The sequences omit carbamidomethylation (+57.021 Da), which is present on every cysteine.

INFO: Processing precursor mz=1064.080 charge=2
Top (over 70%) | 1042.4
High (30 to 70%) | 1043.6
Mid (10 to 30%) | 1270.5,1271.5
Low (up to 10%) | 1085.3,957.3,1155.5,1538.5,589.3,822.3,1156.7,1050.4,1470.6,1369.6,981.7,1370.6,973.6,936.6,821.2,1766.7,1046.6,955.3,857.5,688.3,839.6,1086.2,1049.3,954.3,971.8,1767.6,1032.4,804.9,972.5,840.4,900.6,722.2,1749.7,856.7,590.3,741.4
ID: TILSNQTVDIPE[Methyl]NVDITLK
P(correct): 0.85
Modifications: methylation on E12; Calculated monoisotopic mass: 2126.1471 Da; Share of listed intensity explained: 81%; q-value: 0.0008; Source protein: Large ribosomal subunit protein uL6 (RPL9, P32969); Residues: 3-21; Protein's organism: Homo sapiens; Order not fixed by the main ion series: T1-I2, L3-Q6, P11-N13, D15-I16, T17-K19
Ion assignments: 1042.4 y9, 1043.6 y9+i, 1270.5 y11, 1271.5 y11+i, 1085.3 b10, 957.3 y17²⁺, 1155.5 y10, 1538.5 b14, 589.3 y5, 1156.7 y10+i, 1470.6 y13, 1369.6 y12, 1370.6 y12+i, 1766.7 b16, 955.3 b9-NH3, 688.3 y6, 1086.2 b10+i, 954.3 b9-H2O, 1767.6 b16+i, 972.5 b9, 1749.7 b16-NH3, 590.3 y5+i

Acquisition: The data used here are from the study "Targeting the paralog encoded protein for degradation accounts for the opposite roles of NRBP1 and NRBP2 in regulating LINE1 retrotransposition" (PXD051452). Origin (species): Homo sapiens. Proteins were digested with trypsin. Expect fragment mass errors of up to 0.5 m/z.